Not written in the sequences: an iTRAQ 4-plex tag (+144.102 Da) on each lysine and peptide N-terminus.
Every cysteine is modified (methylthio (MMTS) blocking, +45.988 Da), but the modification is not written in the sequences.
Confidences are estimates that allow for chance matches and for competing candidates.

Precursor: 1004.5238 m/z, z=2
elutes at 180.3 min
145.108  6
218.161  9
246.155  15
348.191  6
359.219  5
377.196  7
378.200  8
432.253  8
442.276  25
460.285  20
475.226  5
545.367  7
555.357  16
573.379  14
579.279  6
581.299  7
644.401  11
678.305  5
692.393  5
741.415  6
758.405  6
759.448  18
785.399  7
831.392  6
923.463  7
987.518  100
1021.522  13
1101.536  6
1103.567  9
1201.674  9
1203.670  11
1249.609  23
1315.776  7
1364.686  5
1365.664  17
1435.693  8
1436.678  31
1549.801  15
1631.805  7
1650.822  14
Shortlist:
1. TLTIADFDPVLWDAMR: 0.99
Modified residues: only the fixed ones; Calculated mass: 2007.0257 Da; Share of listed intensity explained: 59%; Bonds covered: 8 of 15; Observed mass: 2007.033 Da
Interpreted peaks: 377.196 = y3, 678.305 = y5, 987.518 = y8, 1249.609 = y10, 1435.693 = y12, 246.155 = b1, 460.285 = b3, 573.379 = b4, 644.401 = b5, 759.448 = b6, 1021.522 = b8, 1631.805 = y14-H2O, 442.276 = b3-H2O, 555.357 = b4-H2O, 741.415 = b6-H2O, 218.161 = a1, 145.108 = intact tag

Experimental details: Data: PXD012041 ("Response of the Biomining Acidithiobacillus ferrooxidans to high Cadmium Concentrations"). Biological source: Acidithiobacillus ferrooxidans ATCC 53993. The sample: strain: ATCC 53993; material: cells; itraq mix: control (114), adapted to 100 mM CdSO4 (115), 60 min shock in 75 mM CdSO4 (116). The protease here was trypsin. The experiment used TripleTOF 5600 as its mass spectrometer.